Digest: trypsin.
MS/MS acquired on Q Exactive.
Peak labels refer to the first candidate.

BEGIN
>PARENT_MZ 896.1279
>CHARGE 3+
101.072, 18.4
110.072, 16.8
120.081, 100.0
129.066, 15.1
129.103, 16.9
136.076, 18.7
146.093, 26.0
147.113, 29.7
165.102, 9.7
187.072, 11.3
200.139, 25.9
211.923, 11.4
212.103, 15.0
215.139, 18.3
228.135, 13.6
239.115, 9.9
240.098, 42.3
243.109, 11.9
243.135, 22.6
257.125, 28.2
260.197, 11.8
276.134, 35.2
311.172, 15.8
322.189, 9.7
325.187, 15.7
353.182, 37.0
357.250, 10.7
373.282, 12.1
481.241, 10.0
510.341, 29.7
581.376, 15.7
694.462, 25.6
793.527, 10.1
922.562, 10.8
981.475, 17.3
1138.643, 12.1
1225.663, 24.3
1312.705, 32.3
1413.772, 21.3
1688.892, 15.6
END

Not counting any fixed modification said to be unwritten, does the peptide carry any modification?
No.

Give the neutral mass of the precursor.
Mass (neutral) 2685.362 Da, computed as (m/z − 1.00728) × 3.

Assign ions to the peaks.
147.113 = y1+, 260.197 = y2+, 373.282 = y3+, 510.341 = y4+, 581.376 = y5+, 694.462 = y6+, 793.527 = y7+, 922.562 = y8+, 1138.643 = y10+, 1225.663 = y11+, 1312.705 = y12+, 1413.772 = y13+, 1688.892 = y15+, 257.125 = b2+, 129.103 = y1-H2O+, 239.115 = b2-H2O+, 240.098 = b2-NH3+, 353.182 = b3-NH3+, 481.241 = b4-H2O+, 981.475 = b9-NH3+, 101.072 = a1+, 215.139 = internal LE-CO, 243.109 = internal NQ, 243.135 = internal LE, 276.134 = internal FQ, 322.189 = internal LAH, 110.072 = immonium H, 120.081 = immonium F

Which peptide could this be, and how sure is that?
- QQLENQGSIFQTSSDTEVLAHLIK: 0.99

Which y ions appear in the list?
y1, y2, y3, y4, y5, y6, y7, y8, y10, y11, y12, y13 and y15.